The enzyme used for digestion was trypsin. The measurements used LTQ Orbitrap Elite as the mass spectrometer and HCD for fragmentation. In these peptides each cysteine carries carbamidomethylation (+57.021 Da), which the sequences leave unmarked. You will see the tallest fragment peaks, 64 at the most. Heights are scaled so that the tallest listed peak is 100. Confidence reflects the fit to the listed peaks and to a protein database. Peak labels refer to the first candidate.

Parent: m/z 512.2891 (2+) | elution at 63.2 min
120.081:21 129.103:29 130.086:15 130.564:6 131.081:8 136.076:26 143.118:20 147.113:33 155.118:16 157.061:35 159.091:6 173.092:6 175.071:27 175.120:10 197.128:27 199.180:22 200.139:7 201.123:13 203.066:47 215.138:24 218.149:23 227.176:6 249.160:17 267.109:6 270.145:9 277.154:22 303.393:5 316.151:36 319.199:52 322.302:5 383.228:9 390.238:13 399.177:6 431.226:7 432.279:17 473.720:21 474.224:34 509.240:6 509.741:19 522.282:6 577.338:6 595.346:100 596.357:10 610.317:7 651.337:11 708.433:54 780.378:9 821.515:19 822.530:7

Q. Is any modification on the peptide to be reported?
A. Modifications to report: none.

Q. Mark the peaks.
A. y1 = 147.113 | y2 = 218.149 | y3 = 319.199 | y4 = 432.279 | y5 = 595.346 | y6 = 708.433 | y7 = 821.515 | b2 = 203.066 | b3 = 316.151 | y1-H2O = 129.103 | y1-NH3 = 130.086 | y2-H2O = 200.139 | y2-NH3 = 201.123 | y5-H2O = 577.338 | a2 = 175.071 | internal TA = 173.092 | internal IT-H2O = 197.128 | internal LI-CO = 199.180 | internal IT = 215.138 | internal LI = 227.176 | internal IY-CO = 249.160 | internal IY = 277.154 | internal LIY = 390.238 | imm. Y = 136.076

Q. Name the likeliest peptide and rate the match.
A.
#1 SDLIYITAK (prob. 99%)

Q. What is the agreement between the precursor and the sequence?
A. Taking 512.2897 as the calculated m/z, the error equals -1.1 ppm.

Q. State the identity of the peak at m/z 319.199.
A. What appears at m/z 319.199 is y3, namely the last 3 residues (TAK), charge 1+.

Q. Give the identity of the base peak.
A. m/z 595.346 is assigned as y5, that is, the last 5 residues (YITAK), charge 1+.